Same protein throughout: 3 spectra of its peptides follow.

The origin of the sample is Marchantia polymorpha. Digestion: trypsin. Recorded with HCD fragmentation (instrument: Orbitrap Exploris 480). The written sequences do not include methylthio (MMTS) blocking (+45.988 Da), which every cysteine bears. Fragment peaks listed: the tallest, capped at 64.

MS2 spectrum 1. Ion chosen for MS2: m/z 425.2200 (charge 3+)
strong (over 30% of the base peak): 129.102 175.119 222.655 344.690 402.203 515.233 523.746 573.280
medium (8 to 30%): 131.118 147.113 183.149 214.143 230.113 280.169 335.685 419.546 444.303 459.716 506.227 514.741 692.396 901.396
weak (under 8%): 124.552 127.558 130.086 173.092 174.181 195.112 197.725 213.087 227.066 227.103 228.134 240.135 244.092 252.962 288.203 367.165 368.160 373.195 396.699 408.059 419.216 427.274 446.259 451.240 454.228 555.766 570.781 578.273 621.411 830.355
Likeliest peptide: KVQDDEDLRR (0.99)
What each peak is: 175.119 is y1, 214.143 is y3-NH3 2+, 222.655 is y3 2+, 228.134 is internal VQ, 244.092 is internal QD, 280.169 is y4 2+, 335.685 is y5-H2O 2+, 344.690 is y5 2+, 402.203 is y6 2+, 419.216 is p-H2O 3+, 419.546 is p-NH3 3+, 427.274 is y3-NH3, 444.303 is y3, 454.228 is b4-NH3, 459.716 is y7 2+, 514.741 is y8-H2O 2+, 515.233 is y8-NH3 2+, 523.746 is y8 2+, 573.280 is y9 2+, 830.355 is b7, 901.396 is y7-NH3

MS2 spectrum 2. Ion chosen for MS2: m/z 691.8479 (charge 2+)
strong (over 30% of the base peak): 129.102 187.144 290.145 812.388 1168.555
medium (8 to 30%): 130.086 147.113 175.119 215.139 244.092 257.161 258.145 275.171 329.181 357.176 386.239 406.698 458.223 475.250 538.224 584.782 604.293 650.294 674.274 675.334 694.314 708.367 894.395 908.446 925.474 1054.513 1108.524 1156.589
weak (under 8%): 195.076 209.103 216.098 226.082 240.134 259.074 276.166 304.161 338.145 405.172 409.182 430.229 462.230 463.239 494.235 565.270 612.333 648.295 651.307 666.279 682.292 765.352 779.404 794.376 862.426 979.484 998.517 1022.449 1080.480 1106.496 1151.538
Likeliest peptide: TINEIHAEAEQK (0.99)
What each peak is: 129.102 is y1-H2O, 130.086 is y1-NH3, 147.113 is y1, 187.144 is a2, 209.103 is internal HA, 215.139 is b2, 216.098 is internal NE-CO, 226.082 is internal NE-H2O, 244.092 is internal NE, 257.161 is y2-H2O, 258.145 is y2-NH3, 275.171 is y2, 329.181 is b3, 338.145 is internal HAE, 357.176 is internal INE, 406.698 is y7 2+, 409.182 is internal HAEA, 430.229 is a4, 458.223 is b4, 463.239 is y8 2+, 475.250 is y4, 494.235 is internal NEIH, 584.782 is y10 2+, 604.293 is y5, 675.334 is y6, 708.367 is b6, 779.404 is b7, 794.376 is y7-H2O, 812.388 is y7, 908.446 is b8, 925.474 is y8, 979.484 is b9, 1054.513 is y9, 1108.524 is b10, 1151.538 is y10-NH3, 1168.555 is y10
Probable co-eluting peptide: KVSADVATPEPAAK, charge 2, m/z 692.38; its peaks: 386.239 is b4, 612.333 is y6, 998.517 is b10, 1156.589 is y12

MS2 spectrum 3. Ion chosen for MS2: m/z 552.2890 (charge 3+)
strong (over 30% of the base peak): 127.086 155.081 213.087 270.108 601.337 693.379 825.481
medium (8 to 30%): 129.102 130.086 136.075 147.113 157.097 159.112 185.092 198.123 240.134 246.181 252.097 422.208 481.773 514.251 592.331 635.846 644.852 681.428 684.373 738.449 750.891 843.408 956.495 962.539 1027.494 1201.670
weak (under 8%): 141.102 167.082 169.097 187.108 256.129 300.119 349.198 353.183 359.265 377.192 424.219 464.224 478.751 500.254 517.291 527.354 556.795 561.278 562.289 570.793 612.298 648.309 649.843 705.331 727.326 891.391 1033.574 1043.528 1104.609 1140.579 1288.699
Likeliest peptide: GPDPSPAAHSGPGPAIVK (0.99)
What each peak is: 127.086 is a2, 129.102 is y1-H2O, 130.086 is y1-NH3, 141.102 is internal PA-CO, 147.113 is y1, 155.081 is b2, 157.097 is internal PS-CO, 167.082 is internal PS-H2O, 169.097 is internal PA, 185.092 is internal PS, 213.087 is internal PD, 240.134 is internal PAA, 246.181 is y2, 252.097 is b3-H2O, 256.129 is internal SPA, 270.108 is b3, 300.119 is internal DPS, 353.183 is internal PSPA, 359.265 is y3, 377.192 is internal PAAH, 424.219 is internal PSPAA, 464.224 is internal PAAHS, 481.773 is y10 2+, 517.291 is y11 2+, 527.354 is y5, 561.278 is internal PSPAAH, 592.331 is y13-H2O 2+, 601.337 is y13 2+, 635.846 is y14-H2O 2+, 644.852 is y14 2+, 681.428 is y7, 684.373 is y15-H2O 2+, 693.379 is y15 2+, 738.449 is y8, 750.891 is y16 2+, 825.481 is y9, 962.539 is y10, 1033.574 is y11, 1104.609 is y12, 1201.670 is y13, 1288.699 is y14

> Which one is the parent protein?
MI domain-containing protein (AXG93_960s1220, A0A176VG49).

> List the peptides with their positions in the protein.
GPDPSPAAHSGPGPAIVK (210-227), TINEIHAEAEQK (483-494), KVQDDEDLRR (800-809).

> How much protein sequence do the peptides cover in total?
Coverage = 40/890 residues = 4%.